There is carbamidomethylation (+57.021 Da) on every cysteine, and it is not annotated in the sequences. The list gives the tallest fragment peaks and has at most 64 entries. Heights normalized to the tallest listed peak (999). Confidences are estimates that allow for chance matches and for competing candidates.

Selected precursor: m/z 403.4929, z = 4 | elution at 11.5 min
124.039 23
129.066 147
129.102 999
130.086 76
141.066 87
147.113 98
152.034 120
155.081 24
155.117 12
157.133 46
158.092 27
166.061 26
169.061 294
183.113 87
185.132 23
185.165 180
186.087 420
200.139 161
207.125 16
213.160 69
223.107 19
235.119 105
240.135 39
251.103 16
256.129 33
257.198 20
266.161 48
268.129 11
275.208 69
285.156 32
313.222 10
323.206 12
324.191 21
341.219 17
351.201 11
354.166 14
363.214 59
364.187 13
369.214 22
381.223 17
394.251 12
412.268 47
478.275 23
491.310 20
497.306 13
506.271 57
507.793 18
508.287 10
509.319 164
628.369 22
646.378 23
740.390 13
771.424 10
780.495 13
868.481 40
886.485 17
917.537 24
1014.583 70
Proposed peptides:
1) GQVLAKPGTIHPHKK [99%]
Modifications: none; Elemental formula: C73H123N23O18; Monoisotopic mass: 1609.9416 Da; Observed mass: 1609.942 Da
Peak identities: y1-18 = 129.102, y1-17 = 130.086, y1 = 147.113, a2 = 158.092, b2-17 = 169.061, b2 = 186.087, internal PGT = 256.129, y2-18 = 257.198, b3-17 = 268.129, y2 = 275.208, b3 = 285.156, internal LAK = 313.222, internal QVL = 341.219, internal PHK = 363.214, internal PGTI = 369.214, y3 = 412.268, y4-18 = 491.310, internal PGTIH = 506.271, y9^2+ = 507.793, y4 = 509.319, y5 = 646.378, y8 = 917.537, y9 = 1014.583

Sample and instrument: Proteolytic enzyme: trypsin. Mass spectrometer Q Exactive HF, fragmentation HCD.